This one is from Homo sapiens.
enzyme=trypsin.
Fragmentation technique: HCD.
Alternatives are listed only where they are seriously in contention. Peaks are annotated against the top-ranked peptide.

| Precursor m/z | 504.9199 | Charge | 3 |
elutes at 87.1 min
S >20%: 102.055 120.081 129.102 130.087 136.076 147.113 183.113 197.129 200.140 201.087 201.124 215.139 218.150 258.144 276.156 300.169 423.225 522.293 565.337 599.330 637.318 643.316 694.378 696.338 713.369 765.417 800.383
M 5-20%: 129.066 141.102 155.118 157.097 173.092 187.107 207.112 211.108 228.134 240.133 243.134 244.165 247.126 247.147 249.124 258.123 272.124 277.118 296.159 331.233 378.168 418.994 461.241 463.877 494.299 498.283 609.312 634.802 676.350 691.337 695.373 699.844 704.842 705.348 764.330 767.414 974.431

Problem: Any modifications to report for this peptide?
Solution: No, none to report.

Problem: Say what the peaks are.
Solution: 147.113 -> y1 +K, 276.156 -> y2 +E, 423.225 -> y3 +F, 522.293 -> y4 +V, 637.318 -> y5 +D, 800.383 -> y6 +Y, 643.316 -> y10²⁺, 228.134 -> b2 +NL, 498.283 -> b4 +RN, 599.330 -> b5 +T, 300.169 -> b5²⁺, 713.369 -> b6 +N, 129.102 -> y1-H2O, 130.087 -> y1-NH3, 258.144 -> y2-H2O, 634.802 -> y10-NH3²⁺, 691.337 -> y11-NH3²⁺, 211.108 -> b2-NH3, 696.338 -> b6-NH3, 974.431 -> b8-NH3, 200.140 -> a2, 249.124 -> FE-CO internal, 277.118 -> FE internal, 378.168 -> YDV internal, 102.055 -> imm. E, 120.081 -> imm. F, 136.076 -> imm. Y

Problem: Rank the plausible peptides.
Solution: NLRNTNYDVFEK
Reliability: 0.99
Close rivals: nothing close